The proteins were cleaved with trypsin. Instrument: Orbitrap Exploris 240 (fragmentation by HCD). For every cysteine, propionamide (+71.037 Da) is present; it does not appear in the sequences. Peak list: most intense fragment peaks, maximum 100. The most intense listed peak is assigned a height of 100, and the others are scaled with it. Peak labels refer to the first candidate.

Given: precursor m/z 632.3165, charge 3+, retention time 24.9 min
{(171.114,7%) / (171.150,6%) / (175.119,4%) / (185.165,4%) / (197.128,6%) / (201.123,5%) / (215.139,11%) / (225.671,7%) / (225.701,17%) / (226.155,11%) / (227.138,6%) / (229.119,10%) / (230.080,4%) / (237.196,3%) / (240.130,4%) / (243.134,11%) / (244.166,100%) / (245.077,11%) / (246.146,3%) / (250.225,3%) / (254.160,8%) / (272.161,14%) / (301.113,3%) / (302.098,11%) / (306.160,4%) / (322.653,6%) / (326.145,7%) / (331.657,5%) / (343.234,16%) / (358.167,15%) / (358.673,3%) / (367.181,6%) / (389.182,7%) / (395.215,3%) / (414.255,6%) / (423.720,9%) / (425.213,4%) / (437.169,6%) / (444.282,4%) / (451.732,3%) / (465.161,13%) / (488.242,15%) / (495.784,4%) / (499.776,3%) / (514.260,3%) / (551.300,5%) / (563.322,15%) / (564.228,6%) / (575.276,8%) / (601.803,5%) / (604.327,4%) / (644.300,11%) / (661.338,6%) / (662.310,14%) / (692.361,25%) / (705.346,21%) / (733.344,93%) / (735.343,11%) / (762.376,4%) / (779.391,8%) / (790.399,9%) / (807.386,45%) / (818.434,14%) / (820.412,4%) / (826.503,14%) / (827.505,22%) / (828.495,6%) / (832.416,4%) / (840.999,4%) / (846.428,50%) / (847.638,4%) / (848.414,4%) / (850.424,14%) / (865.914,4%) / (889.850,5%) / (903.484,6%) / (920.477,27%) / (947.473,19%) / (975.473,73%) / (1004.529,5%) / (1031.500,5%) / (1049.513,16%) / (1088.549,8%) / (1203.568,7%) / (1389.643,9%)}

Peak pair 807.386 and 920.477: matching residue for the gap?
The gap is 113.091, which matches leucine or isoleucine (L/I), residue mass 113.084.

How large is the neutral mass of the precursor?
1893.928 Da, obtained as 3 × (m/z − 1.00728).

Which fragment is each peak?
244.166 → y2
343.234 → y3
563.322 → y5
692.361 → y6
807.386 → y7
920.477 → y8
1049.513 → y9
254.160 → b2
575.276 → b4
662.310 → b5
331.657 → b5++
733.344 → b6
367.181 → b6++
846.428 → b7
423.720 → b7++
975.473 → b8
488.242 → b8++
1088.549 → b9
1203.568 → b10
1389.643 → b12
226.155 → y2-H2O
227.138 → y2-NH3
451.732 → y8-H2O++
1031.500 → y9-H2O
644.300 → b5-H2O
322.653 → b5-H2O++
358.167 → b6-H2O++
865.914 → b15-H2O++
705.346 → a6
818.434 → a7
947.473 → a8
197.128 → internal-VP
201.123 → internal-LD-CO
215.139 → internal-LE-CO
229.119 → internal-LD
243.134 → internal-LE
245.077 → internal-DE
272.161 → internal-SAL
302.098 → internal-DEG
465.161 → internal-DEGY

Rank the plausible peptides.
RPCFSALELDEGYVPK [99%]

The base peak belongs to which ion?
You are looking at y2 at m/z 244.166, which corresponds to the last 2 residues (PK), charge 1+.

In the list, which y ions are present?
y2, y3, y5, y6, y7, y8 and y9.